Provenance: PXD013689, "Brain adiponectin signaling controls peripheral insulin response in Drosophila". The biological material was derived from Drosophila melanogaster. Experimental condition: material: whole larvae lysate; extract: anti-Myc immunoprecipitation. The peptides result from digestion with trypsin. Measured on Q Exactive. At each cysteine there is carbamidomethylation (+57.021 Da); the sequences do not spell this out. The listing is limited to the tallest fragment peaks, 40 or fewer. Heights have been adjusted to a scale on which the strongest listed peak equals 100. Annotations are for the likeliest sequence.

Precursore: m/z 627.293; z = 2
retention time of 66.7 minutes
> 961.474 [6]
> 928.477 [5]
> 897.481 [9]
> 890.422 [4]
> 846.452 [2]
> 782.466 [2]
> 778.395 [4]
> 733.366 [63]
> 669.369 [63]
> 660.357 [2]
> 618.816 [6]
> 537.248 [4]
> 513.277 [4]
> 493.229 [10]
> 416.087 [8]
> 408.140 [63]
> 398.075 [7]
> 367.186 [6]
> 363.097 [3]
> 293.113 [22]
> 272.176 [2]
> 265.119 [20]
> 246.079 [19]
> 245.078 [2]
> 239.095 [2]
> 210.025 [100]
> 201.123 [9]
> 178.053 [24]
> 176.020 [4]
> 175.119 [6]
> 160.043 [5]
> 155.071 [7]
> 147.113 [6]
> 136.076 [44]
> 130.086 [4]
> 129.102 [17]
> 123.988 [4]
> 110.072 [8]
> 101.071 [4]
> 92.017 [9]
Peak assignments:
y6-CH4SO: 669.369
b3: 408.140
y6: 733.366
Imm-Y: 136.076
b2: 293.113
a2: 265.119
internal-VT: 201.123
y8-CH4SO: 897.481
y8: 961.474
y1: 175.119
y6++: 367.186
y4: 537.248
internal-ED: 245.078
y7: 846.452
Sequences that fit:
  YEDIPVTNM(+15.99)R: 98%
Chemical formula: C53H84N14O19S
Calculated mass: 1252.5758 Da
Cleavages seen: 5 of 9
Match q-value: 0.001
Neutral mass: 1252.571 Da